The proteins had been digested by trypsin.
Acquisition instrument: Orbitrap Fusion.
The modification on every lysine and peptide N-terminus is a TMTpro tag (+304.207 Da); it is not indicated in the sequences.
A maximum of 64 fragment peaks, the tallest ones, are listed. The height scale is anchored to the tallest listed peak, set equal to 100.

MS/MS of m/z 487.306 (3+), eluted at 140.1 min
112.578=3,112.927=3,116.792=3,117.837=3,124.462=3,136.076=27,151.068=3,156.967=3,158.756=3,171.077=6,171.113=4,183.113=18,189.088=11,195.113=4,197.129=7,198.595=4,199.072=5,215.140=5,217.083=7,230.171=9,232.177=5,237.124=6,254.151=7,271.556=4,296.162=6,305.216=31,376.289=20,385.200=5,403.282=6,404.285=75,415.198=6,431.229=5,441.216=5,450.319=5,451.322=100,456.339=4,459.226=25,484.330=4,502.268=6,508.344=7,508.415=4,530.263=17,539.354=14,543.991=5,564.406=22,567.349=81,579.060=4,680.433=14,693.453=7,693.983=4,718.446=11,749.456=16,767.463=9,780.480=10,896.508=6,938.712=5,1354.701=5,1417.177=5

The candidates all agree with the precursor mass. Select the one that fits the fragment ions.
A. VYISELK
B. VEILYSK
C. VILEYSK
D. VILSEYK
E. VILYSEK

A
How many b and y ions does each candidate match? 9 for A, 2 for B, 2 for C, 2 for D and 2 for E.

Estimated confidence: near certain
Marked peaks:
mz,ion
451.322,y1
567.349,b2
404.285,b1
305.216,tag ion
136.076,immonium Y
564.406,y2
376.289,a1
749.456,b4-H2O
539.354,a2
680.433,b3
189.088,internal SE-CO
780.480,y4
767.463,b4
693.453,y3
217.083,internal SE
896.508,b5
199.072,internal SE-H2O